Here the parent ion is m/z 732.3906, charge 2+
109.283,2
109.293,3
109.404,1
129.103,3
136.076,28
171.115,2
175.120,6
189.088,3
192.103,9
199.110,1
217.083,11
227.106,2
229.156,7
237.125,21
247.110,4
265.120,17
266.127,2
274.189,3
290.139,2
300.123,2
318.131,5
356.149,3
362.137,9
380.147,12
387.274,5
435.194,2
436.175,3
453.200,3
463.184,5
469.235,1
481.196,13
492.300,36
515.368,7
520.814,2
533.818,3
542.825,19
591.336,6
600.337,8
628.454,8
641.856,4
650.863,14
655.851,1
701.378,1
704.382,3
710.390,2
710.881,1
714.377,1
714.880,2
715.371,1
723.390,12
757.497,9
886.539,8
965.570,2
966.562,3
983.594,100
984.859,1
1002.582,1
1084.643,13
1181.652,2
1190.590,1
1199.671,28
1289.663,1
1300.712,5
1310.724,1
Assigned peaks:
* 175.120 = y1
* 274.189 = y2
* 387.274 = y3
* 515.368 = y4
* 628.454 = y5
* 757.497 = y6
* 886.539 = y7
* 983.594 = y8
* 492.300 = y8++
* 1084.643 = y9
* 542.825 = y9++
* 1199.671 = y10
* 600.337 = y10++
* 1300.712 = y11
* 650.863 = y11++
* 265.120 = b2
* 380.147 = b3
* 481.196 = b4
* 1190.590 = b10
* 1289.663 = b11
* 966.562 = y8-NH3
* 533.818 = y9-H2O++
* 1181.652 = y10-H2O
* 591.336 = y10-H2O++
* 641.856 = y11-H2O++
* 247.110 = b2-H2O
* 362.137 = b3-H2O
* 463.184 = b4-H2O
* 237.125 = a2
* 453.200 = a4
* 723.390 = precursor-H2O++
* 171.115 = TP-CO internal
* 189.088 = TD-CO internal
* 199.110 = TP internal
* 217.083 = TD internal
* 227.106 = PE internal
* 300.123 = TDT-H2O internal
* 318.131 = TDT internal
* 356.149 = PEE internal
* 469.235 = PEEI internal
* 136.076 = Y immonium
Interpretation: YTDTPEEIKLVR
Confidence: 0.90
PTMs: none
Precursor error: -0.1 ppm
Matched intensity: 89%
Cleavages seen: 11 of 11
Source protein: Formate--tetrahydrofolate ligase (fhs, A0A1M6DXT7)
Protein positions: 411-422
Precursor neutral mass: 1462.767 Da
Peptide ends: one end was not made by the enzyme
Residues whose order the peaks leave open: none

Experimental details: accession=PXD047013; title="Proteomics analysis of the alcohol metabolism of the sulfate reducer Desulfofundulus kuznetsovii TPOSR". organism=Desulfofundulus sp. TPOSR. Recorded for this sample: strain: TPOSR (DSM 110707); genome: GCF_011393055.1; material: cells; treatment: methanol (20 mM) as electron donor; time: mid-exponential phase. Digestion of the proteins employed trypsin. For these measurements the instrument was Orbitrap Exploris 480 and fragmentation was done by HCD.